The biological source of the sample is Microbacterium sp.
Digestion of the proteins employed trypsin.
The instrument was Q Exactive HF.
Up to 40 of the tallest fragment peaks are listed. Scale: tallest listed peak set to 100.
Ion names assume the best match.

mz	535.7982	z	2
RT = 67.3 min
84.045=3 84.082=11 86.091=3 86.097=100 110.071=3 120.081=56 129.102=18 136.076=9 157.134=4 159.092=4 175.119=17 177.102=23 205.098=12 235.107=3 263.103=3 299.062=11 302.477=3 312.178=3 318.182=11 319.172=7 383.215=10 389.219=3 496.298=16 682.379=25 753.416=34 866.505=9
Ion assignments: 86.097 -> Imm-L/I, 120.081 -> Imm-F, 753.416 -> y6, 682.379 -> y5, 177.102 -> a2, 175.119 -> y1, 496.298 -> y4, 205.098 -> b2, 318.182 -> b3, 383.215 -> y3, 866.505 -> y7, 159.092 -> Imm-W, 389.219 -> b4, 312.178 -> y2, 110.071 -> Imm-H
Best match: GFIAWLAHR (0.99)
PTMs: none
Molecular formula: C52H75N15O10
Calculated mass: 1069.5821 Da
Matched intensity: 81%
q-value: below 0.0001
Precursor neutral mass: 1069.582 Da
Order not fixed by the main ion series: G1-F2